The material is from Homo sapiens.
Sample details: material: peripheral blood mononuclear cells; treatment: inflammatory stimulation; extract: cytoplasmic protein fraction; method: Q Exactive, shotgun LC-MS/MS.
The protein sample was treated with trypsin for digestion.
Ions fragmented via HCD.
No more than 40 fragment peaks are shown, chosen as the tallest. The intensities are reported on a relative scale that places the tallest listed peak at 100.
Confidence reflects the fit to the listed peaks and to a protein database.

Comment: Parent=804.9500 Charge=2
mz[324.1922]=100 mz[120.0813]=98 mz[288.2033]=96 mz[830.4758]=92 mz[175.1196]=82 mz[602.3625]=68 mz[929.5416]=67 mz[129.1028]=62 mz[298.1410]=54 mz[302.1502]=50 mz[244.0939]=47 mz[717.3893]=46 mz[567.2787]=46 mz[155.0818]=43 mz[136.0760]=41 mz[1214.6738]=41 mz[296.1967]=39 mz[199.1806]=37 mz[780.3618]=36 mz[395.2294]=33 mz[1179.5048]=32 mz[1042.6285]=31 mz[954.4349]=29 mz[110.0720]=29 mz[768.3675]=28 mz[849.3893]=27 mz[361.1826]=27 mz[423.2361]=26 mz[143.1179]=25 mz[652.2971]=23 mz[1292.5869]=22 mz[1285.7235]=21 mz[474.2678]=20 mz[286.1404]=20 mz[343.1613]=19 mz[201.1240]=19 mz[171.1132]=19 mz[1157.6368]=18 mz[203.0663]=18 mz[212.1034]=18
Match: (pyro)-QLVAGDIVLDKLGER
Chance of being right: 0.99
Also possible: none close
Formula: C71H121N19O23; Mass error: -1.8 ppm; Cleavages seen: 10 of 14
Identified fragments: internal-VA-CO (143.1179); internal-VA (171.1132); y1 (175.1196); internal-AGD (244.0939); internal-GDI (286.1404); a3 (296.1967); b3 (324.1922); internal-VAGD (343.1613); y3 (361.1826); b4 (395.2294); y4 (474.2678); b6 (567.2787); y5 (602.3625); y6 (717.3893); y7 (830.4758); y8 (929.5416); y9 (1042.6285); y11 (1214.6738); y12 (1285.7235)